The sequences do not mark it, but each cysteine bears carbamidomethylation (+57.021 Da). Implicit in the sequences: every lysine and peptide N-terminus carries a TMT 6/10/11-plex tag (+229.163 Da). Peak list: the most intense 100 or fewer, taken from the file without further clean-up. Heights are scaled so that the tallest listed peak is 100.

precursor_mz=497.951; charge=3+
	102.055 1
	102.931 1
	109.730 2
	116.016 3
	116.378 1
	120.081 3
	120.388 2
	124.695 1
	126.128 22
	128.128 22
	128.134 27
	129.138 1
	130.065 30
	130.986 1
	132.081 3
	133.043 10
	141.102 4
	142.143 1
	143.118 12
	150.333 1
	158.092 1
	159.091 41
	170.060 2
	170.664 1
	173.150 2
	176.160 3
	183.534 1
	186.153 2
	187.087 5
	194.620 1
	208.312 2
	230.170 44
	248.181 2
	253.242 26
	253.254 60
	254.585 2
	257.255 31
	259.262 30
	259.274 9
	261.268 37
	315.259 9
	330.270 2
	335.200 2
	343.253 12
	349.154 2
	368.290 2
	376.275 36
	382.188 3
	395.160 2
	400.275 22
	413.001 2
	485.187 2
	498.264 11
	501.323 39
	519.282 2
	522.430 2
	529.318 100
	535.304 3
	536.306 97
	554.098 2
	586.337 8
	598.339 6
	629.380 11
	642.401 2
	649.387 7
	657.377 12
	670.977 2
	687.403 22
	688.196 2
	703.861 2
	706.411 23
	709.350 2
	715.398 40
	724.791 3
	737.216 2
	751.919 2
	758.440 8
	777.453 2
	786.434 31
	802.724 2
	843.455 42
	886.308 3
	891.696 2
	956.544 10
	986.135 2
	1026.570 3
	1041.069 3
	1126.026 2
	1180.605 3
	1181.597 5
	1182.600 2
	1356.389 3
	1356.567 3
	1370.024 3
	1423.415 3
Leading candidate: LGEWAGLCK
How sure: 99%
Other contenders: none
Molecular formula: C62[13C]8H112N14[15N]2O17S
Calculated mass: 1490.8321 Da
Intensity explained: 62%
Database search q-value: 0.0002
Protein: 40S ribosomal protein S12 (MGAL_10B089886, A0A8B6D961)
Position in protein: 91-99
Observed mass: 1490.831 Da
Peak annotations: 376.28 -> y(1), 536.31 -> y(2), 649.39 -> y(3), 706.41 -> y(4), 777.45 -> y(5), 343.25 -> b(1), 400.28 -> b(2), 529.32 -> b(3), 715.40 -> b(4), 786.43 -> b(5), 843.46 -> b(6), 956.54 -> b(7), 519.28 -> y(2)-NH3, 315.26 -> a(1), 501.32 -> a(3), 687.40 -> a(4), 758.44 -> a(5), 102.06 -> immonium E, 133.04 -> immonium C(cam), 159.09 -> immonium W, 230.17 -> cleaved tag, 126.13 -> reporter ion, 128.13 -> reporter ion, 128.13 -> reporter ion, 129.14 -> reporter ion

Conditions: organism=Mytilus galloprovincialis. The sample: material: oocytes; multiplexed conditions: seawater control, DMSO 1.5 M, ethylene glycol 1.5 M, each cryoprotectant with flash freezing or monitored slow freezing; fraction: 7. Protein cleavage by trypsin. The mass spectrometer used for acquisition was LTQ Orbitrap Elite.